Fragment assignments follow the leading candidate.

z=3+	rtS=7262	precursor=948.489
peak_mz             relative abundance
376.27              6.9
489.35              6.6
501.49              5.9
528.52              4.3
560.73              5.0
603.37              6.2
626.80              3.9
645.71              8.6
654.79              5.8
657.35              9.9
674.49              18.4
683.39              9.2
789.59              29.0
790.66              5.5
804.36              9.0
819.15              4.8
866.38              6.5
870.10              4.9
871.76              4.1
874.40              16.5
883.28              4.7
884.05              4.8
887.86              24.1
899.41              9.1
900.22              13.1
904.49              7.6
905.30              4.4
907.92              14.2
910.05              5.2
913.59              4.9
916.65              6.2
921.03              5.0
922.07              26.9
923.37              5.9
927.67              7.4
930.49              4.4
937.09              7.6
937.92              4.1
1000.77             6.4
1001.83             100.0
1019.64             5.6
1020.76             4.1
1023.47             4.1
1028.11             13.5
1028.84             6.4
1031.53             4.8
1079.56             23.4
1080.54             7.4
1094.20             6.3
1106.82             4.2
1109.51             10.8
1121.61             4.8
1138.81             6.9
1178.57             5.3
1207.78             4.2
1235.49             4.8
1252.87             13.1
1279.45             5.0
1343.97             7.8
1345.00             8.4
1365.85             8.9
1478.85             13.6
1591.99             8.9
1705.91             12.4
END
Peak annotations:
- 376.27: y1 +K(tmt)
- 489.35: y2 +L
- 603.37: y3 +N
- 789.59: y4 +W
- 904.49: y5 +D
- 1001.83: y6 +P
- 501.49: y6++
- 1138.81: y7 +H
- 1252.87: y8 +N
- 1365.85: y9 +I
- 819.15: y12++ +TGL
- 883.28: y13++ +Q
- 1094.20: y16++ +FC(cam)D
- 1279.45: y19++ +IQE
- 528.52: b3 +(tmt)-GIQ
- 657.35: b4 +E
- 804.36: b5 +F
- 1079.56: b7 +C(cam)D
- 1207.78: b8 +Q
- 1591.99: b12
- 1705.91: b13 +N
- 922.07: b14++ +H
- 1028.11: b16++ +PD
- 683.39: b10++ or y9++
- 874.40: y13-H2O++ or y13-NH3++
- 1478.85: b11 or y10
- 790.66: y4 M+1
- 905.30: y5 M+1
- 1080.54: b7 M+1
Sequence: (tmt)-GIQEFC(cam)DQTGLINHPDWNLK(tmt)
Probability correct: 99%
Mods: a TMT 6/10/11-plex tag on the N-terminus, carbamidomethylation on C6 and a TMT 6/10/11-plex tag on K20 | Chemical formula: C121[13C]8H197N31[15N]2O37S | Theoretical neutral mass: 2842.4478 Da | Bonds covered: 15 of 19 | Protein: Dynein heavy chain 8 (PAPYR_5947, A0ABQ8ULL9) | Organism: Paratrimastix pyriformis | Precursor neutral mass: 2842.445 Da

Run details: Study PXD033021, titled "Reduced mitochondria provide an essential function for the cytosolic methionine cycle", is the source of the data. The sample was prepared from Paratrimastix pyriformis. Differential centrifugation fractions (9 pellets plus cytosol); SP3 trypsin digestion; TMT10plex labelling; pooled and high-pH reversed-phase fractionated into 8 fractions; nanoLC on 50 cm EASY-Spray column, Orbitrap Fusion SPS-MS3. Experimental condition: material: cells; tmt channels: differential centrifugation subcellular fractions (LOPIT). Peptides were produced with trypsin as the protease. Which instrument and fragmentation? Orbitrap Fusion and CID. Fragment m/z values are accurate only to about 0.5.